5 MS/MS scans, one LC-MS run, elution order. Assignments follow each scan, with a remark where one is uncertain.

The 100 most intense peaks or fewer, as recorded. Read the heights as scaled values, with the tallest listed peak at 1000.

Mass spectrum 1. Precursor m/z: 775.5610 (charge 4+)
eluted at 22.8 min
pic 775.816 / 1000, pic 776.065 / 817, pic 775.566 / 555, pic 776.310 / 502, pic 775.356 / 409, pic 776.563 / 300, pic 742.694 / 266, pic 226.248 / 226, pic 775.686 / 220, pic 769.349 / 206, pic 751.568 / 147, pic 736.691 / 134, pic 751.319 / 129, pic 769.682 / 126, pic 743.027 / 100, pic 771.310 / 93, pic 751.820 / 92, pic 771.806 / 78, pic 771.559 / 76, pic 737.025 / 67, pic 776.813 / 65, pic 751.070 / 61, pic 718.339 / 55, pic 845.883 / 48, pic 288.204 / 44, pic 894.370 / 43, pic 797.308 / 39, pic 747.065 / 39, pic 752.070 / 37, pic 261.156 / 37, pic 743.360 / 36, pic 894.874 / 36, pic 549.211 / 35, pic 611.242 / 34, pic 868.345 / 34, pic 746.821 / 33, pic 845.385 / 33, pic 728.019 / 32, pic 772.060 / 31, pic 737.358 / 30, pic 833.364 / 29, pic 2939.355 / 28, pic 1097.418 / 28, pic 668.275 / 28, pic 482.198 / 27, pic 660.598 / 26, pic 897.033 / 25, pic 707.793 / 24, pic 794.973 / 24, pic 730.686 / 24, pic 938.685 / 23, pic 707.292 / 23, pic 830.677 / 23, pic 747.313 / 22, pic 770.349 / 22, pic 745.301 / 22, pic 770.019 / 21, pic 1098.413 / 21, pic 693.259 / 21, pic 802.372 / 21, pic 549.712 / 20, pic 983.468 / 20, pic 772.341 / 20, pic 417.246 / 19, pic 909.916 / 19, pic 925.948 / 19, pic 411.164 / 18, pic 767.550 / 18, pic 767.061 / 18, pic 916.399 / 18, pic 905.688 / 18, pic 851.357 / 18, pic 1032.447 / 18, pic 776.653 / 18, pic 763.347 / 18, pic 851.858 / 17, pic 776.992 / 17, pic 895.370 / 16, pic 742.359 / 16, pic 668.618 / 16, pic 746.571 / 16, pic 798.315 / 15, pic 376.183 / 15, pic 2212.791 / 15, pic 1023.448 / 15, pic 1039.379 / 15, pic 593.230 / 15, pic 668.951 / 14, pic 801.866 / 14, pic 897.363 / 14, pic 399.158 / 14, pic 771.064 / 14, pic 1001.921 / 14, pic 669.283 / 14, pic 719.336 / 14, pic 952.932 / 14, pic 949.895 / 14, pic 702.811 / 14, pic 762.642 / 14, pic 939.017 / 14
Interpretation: SGEHAEGEANDSQSGEKKEDT(ph)DGEDEIR
Match confidence: 99%
Peak labels: 288.204 -> y_2, 399.158 -> b_8++, 411.164 -> b_4, 417.246 -> y_3, 482.198 -> b_5, 549.211 -> b_11++, 549.712 -> b_11++ iso1, 593.230 -> b_6-H2O, 611.242 -> b_6, 707.292 -> y_25++++, 718.339 -> y_6, 719.336 -> y_6 iso1, 751.070 -> p-H3PO4++++, 751.319 -> p-H3PO4++++ iso1, 751.568 -> p-H3PO4++++ iso2, 751.820 -> p-H3PO4++++ iso3, 771.064 -> p-H2O++++, 771.310 -> p-NH3++++, 771.559 -> p-NH3++++ iso1, 771.806 -> p-NH3++++ iso2, 772.060 -> p-NH3++++ iso3, 775.566 -> p++++, 775.816 -> p++++ iso1, 776.065 -> p++++ iso2, 776.310 -> p++++ iso3, 797.308 -> b_8, 798.315 -> b_8 iso1, 801.866 -> y_14-H3PO4++, 802.372 -> y_14-H3PO4++ iso1, 833.364 -> y_7, 845.385 -> y_15-H3PO4++, 845.883 -> y_15-H3PO4++ iso1, 868.345 -> b_9, 894.370 -> y_15++, 894.874 -> y_15++ iso1, 895.370 -> y_15++ iso2, 897.033 -> y_24+++, 897.363 -> y_24+++ iso1, 916.399 -> y_8-H3PO4, 949.895 -> y_16-NH3++, 952.932 -> y_17-H3PO4++, 1001.921 -> y_17++, 1097.418 -> b_11, 1098.413 -> b_11 iso1

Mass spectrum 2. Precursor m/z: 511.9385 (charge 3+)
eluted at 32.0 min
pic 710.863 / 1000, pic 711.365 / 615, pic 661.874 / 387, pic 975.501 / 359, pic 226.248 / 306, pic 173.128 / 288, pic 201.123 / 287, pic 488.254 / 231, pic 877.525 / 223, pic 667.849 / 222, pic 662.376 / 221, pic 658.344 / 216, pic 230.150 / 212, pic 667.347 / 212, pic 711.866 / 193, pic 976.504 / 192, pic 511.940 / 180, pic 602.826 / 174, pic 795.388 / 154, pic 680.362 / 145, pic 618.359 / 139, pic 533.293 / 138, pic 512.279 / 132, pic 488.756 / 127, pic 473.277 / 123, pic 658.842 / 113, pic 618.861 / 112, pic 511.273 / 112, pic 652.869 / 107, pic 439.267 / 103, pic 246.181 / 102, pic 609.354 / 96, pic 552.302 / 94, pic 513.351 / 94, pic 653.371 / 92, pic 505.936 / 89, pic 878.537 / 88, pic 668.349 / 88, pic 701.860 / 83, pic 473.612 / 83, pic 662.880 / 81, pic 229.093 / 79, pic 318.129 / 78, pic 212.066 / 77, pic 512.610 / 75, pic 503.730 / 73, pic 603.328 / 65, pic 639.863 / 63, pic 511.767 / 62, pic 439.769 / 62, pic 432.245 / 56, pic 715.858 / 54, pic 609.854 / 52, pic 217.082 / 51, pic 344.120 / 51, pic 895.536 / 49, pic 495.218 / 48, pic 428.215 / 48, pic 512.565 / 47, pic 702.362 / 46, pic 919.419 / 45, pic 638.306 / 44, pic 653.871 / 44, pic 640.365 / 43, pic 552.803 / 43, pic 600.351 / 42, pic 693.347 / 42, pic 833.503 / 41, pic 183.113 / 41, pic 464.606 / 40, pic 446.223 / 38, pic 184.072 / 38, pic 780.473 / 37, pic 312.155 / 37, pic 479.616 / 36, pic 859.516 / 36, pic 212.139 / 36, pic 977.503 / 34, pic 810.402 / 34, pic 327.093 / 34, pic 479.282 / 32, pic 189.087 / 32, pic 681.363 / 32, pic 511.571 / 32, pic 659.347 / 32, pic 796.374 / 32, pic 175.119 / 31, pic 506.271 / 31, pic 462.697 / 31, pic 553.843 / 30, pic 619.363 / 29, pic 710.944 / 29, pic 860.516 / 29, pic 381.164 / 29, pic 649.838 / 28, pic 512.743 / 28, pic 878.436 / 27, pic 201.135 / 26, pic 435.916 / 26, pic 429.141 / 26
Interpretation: ISETKPPTS(ph)PLRK
Match confidence: 90%
Close rivals: ISETKPPT(ph)SPLRK, 10%
These differ only in where the modification sits.
Peak labels, assuming the first: 173.128 -> a_2, 183.113 -> b_2-H2O, 189.087 -> int(SE-CO), 201.123 -> b_2, 212.139 -> int(TK-H2O), 217.082 -> int(SE), 230.150 -> int(TK), 312.155 -> b_3-H2O, 318.129 -> int(SET), 439.267 -> y_8-H3PO4++, 439.769 -> y_8-H3PO4++ iso1, 446.223 -> int(SETK), 479.282 -> p-H3PO4+++, 479.616 -> p-H3PO4+++ iso1, 488.254 -> y_8++, 488.756 -> y_8++ iso1, 505.936 -> p-H2O+++, 506.271 -> p-H2O+++ iso1, 511.940 -> p+++, 512.279 -> p+++ iso1, 512.610 -> p+++ iso2, 552.302 -> y_9++, 552.803 -> y_9++ iso1, 553.843 -> y_10-H3PO4++, 602.826 -> y_10++, 603.328 -> y_10++ iso1, 618.359 -> y_11-H3PO4++, 618.861 -> y_11-H3PO4++ iso1, 619.363 -> y_11-H3PO4++ iso2, 658.344 -> y_11-H2O++, 658.842 -> y_11-H2O++ iso1, 659.347 -> y_11-H2O++ iso2, 661.874 -> y_12-H3PO4++, 662.376 -> y_12-H3PO4++ iso1, 662.880 -> y_12-H3PO4++ iso2, 667.347 -> y_11++, 667.849 -> y_11++ iso1, 668.349 -> y_11++ iso2, 701.860 -> y_12-H2O++, 702.362 -> y_12-H2O++ iso1, 710.863 -> y_12++, 711.365 -> y_12++ iso1, 711.866 -> y_12++ iso2, 780.473 -> y_7-H3PO4, 877.525 -> y_8-H3PO4, 975.501 -> y_8, 976.504 -> y_8 iso1, 977.503 -> y_8 iso2

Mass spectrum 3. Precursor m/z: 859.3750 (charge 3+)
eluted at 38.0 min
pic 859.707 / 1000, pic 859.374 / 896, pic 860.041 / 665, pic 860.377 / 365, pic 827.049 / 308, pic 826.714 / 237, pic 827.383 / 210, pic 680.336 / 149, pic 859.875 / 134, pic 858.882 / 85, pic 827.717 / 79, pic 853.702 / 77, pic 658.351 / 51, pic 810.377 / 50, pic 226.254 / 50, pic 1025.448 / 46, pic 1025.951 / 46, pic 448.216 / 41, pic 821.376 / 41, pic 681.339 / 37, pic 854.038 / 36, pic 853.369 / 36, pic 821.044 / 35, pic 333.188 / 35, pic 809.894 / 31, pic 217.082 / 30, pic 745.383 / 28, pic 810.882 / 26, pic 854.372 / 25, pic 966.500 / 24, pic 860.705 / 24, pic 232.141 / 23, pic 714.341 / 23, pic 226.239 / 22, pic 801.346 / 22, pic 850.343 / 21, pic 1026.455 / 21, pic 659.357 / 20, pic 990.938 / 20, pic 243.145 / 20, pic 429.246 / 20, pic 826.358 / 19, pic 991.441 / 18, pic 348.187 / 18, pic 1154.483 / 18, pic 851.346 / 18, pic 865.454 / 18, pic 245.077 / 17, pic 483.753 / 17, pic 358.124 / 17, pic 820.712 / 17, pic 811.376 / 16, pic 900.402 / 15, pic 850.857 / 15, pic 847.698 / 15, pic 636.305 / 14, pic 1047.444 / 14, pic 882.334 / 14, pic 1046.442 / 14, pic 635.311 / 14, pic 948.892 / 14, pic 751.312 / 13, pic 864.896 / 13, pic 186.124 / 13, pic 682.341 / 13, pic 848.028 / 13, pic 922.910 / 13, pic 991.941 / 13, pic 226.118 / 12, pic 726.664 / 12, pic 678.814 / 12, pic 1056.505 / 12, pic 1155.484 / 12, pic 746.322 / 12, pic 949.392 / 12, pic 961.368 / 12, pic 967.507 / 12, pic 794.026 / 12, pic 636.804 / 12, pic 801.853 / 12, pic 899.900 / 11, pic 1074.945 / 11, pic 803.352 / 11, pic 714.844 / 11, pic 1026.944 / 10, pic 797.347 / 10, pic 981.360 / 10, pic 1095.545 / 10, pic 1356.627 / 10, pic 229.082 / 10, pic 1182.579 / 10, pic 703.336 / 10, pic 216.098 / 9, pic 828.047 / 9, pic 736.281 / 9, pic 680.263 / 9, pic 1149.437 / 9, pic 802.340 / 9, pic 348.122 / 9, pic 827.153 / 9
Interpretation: VSNKS(ph)HDWDASSSETGKPSFSSR
Match confidence: 95%
Peak labels: 186.124 -> int(GK), 217.082 -> int(SE), 243.145 -> int(NK), 429.246 -> b_4, 483.753 -> y_9++, 635.311 -> y_12++, 678.814 -> y_13++, 680.336 -> y_6, 681.339 -> y_6 iso1, 682.341 -> y_6 iso2, 714.341 -> y_14++, 714.844 -> y_14++ iso1, 826.714 -> p-H3PO4+++, 827.049 -> p-H3PO4+++ iso1, 827.383 -> p-H3PO4+++ iso2, 827.717 -> p-H3PO4+++ iso3, 853.369 -> p-H2O+++, 853.702 -> p-NH3+++, 854.038 -> p-NH3+++ iso1, 854.372 -> p-NH3+++ iso2, 859.374 -> p+++, 859.707 -> p+++ iso1, 860.041 -> p+++ iso2, 860.377 -> p+++ iso3, 864.896 -> y_16++, 865.454 -> y_8, 899.900 -> b_17-H3PO4++, 900.402 -> b_17-H3PO4++ iso1, 948.892 -> b_17++, 949.392 -> b_17++ iso1, 966.500 -> y_9, 967.507 -> y_9 iso1, 990.938 -> y_18++, 991.441 -> y_18++ iso1, 991.941 -> y_18++ iso2, 1025.448 -> y_19-H3PO4++, 1025.951 -> y_19-H3PO4++ iso1, 1026.455 -> y_19-H3PO4++ iso2, 1095.545 -> y_10, 1149.437 -> b_9, 1182.579 -> y_11, 1356.627 -> y_13

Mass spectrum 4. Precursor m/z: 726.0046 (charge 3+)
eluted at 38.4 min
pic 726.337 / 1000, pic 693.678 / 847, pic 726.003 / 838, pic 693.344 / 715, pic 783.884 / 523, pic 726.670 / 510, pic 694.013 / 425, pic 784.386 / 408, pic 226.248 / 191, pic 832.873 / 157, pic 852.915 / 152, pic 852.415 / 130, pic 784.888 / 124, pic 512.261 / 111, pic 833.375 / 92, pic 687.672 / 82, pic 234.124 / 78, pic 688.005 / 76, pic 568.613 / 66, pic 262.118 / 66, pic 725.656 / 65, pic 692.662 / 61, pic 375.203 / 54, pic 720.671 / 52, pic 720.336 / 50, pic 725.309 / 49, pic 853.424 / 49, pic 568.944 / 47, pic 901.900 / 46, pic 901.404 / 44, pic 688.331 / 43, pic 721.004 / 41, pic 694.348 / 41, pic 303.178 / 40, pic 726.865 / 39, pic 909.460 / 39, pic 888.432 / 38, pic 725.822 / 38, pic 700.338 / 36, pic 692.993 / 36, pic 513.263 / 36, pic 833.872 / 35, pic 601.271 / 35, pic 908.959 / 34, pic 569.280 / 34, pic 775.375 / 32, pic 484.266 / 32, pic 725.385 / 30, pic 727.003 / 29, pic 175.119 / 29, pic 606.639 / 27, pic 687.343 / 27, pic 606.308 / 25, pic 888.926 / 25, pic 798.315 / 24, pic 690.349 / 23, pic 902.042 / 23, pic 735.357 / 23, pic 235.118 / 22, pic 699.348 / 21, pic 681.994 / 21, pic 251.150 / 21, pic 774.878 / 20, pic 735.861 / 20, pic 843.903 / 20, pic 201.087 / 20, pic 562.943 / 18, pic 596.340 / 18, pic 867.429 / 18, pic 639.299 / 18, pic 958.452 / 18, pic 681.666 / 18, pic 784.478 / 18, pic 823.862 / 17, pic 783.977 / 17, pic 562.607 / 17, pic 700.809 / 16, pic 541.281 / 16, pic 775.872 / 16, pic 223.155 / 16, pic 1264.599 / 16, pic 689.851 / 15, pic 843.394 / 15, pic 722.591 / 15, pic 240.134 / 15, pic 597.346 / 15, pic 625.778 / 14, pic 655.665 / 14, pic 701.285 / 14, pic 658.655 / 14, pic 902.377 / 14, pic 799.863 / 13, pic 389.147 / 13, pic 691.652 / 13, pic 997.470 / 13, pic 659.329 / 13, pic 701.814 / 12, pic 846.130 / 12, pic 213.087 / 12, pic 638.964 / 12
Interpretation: NFLHPTSQRPAEPSSGS(ph)QR
Match confidence: 40%
Close rivals: NFLHPTSQRPAEPSS(ph)GSQR, 30%; NFLHPTSQRPAEPS(ph)SGSQR, 25%
These differ only in where the modification sits.
Peak labels, assuming the first: 175.119 -> y_1, 201.087 -> int(AE), 223.155 -> int(LH-CO), 234.124 -> a_2, 235.118 -> int(HP), 251.150 -> int(LH), 262.118 -> b_2, 303.178 -> y_2, 375.203 -> b_3, 484.266 -> a_4, 512.261 -> b_4, 513.263 -> b_4 iso1, 541.281 -> b_9++, 601.271 -> y_16+++, 638.964 -> y_17+++, 639.299 -> y_17+++ iso1, 689.851 -> b_12++, 690.349 -> b_12++ iso1, 693.344 -> p-H3PO4+++, 693.678 -> p-H3PO4+++ iso1, 694.013 -> p-H3PO4+++ iso2, 694.348 -> p-H3PO4+++ iso3, 700.338 -> y_7-H3PO4, 726.003 -> p+++, 726.337 -> p+++ iso1, 726.670 -> p+++ iso2, 727.003 -> p+++ iso3, 735.357 -> y_14-H3PO4++, 735.861 -> y_14-H3PO4++ iso1, 783.884 -> y_15-H3PO4++, 784.386 -> y_15-H3PO4++ iso1, 784.888 -> y_15-H3PO4++ iso2, 798.315 -> y_7, 823.862 -> y_15-H2O++, 832.873 -> y_15++, 833.375 -> y_15++ iso1, 833.872 -> y_15++ iso2, 852.415 -> y_16-H3PO4++, 852.915 -> y_16-H3PO4++ iso1, 853.424 -> y_16-H3PO4++ iso2, 888.432 -> b_17-H3PO4++, 888.926 -> b_17-H3PO4++ iso1, 901.404 -> y_16++, 901.900 -> y_16++ iso1, 908.959 -> y_17-H3PO4++, 909.460 -> y_17-H3PO4++ iso1, 997.470 -> y_10-H3PO4

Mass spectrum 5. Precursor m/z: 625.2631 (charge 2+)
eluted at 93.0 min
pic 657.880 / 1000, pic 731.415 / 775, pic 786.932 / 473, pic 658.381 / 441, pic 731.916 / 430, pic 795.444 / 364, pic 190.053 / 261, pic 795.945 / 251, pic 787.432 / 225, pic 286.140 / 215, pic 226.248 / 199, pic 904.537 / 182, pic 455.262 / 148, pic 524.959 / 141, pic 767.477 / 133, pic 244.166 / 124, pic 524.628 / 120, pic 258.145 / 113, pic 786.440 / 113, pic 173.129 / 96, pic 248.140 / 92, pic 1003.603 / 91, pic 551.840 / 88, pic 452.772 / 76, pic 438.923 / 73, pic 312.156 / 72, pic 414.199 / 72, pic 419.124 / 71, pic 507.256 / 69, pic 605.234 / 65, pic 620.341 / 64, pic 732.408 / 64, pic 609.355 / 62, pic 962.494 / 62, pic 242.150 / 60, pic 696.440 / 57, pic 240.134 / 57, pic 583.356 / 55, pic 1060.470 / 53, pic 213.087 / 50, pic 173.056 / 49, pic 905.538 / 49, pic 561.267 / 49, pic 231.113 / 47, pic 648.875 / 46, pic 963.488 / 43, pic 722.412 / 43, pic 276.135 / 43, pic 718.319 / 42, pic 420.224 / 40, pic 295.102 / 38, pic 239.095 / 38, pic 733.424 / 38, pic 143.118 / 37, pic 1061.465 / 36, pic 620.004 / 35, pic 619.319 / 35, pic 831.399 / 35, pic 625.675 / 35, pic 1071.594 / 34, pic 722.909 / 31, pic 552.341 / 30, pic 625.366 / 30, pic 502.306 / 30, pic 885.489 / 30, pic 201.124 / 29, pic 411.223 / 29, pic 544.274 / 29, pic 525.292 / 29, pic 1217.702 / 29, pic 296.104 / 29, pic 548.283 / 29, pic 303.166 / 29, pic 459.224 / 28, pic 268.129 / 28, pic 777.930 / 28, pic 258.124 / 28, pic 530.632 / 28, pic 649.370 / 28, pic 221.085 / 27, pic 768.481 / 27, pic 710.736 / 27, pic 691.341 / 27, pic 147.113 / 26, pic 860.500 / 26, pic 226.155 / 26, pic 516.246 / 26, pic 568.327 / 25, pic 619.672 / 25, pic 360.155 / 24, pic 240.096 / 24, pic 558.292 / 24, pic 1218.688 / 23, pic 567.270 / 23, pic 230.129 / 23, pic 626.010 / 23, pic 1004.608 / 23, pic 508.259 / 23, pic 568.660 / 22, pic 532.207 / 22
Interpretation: (ac)-M(ox)NDLLSGS(ph)FK
Match confidence: 70%
Close rivals: (ac)-M(ox)NDLLS(ph)GSFK, 20%
These differ only in where the modification sits.
Peak labels, assuming the first: 147.113 -> y_1, 190.053 -> b_1, 240.096 -> b_2-CH4SO, 419.124 -> b_3, 420.224 -> y_4-H3PO4, 507.256 -> y_5-H3PO4, 508.259 -> y_5-H3PO4 iso1, 532.207 -> b_4, 605.234 -> y_5, 620.341 -> y_6-H3PO4, 718.319 -> y_6, 733.424 -> y_7-H3PO4, 831.399 -> y_7, 962.494 -> y_9-H3PO4, 1060.470 -> y_9, 1061.465 -> y_9 iso1
Another precursor seems to contribute: DGIQFPDVVHALKPNPK (3+, m/z 625.68): 173.056 -> b_2, 244.166 -> y_2, 286.140 -> b_3, 414.199 -> b_4, 455.262 -> y_4, 561.267 -> b_5, 583.356 -> y_5, 696.440 -> y_6, 767.477 -> y_7, 904.537 -> y_8, 1003.603 -> y_9, 1217.702 -> y_11

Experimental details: Origin (species): Arabidopsis thaliana. The sample: strain: Col-0; genotype: wild type; material: root; treatment: abscisic acid (ABA); dose: 50 µM; time: 0 min; extract: phosphopeptide enrichment (HAMMOC). The digesting enzyme was trypsin. Instrument and fragmentation method: Q Exactive, HCD.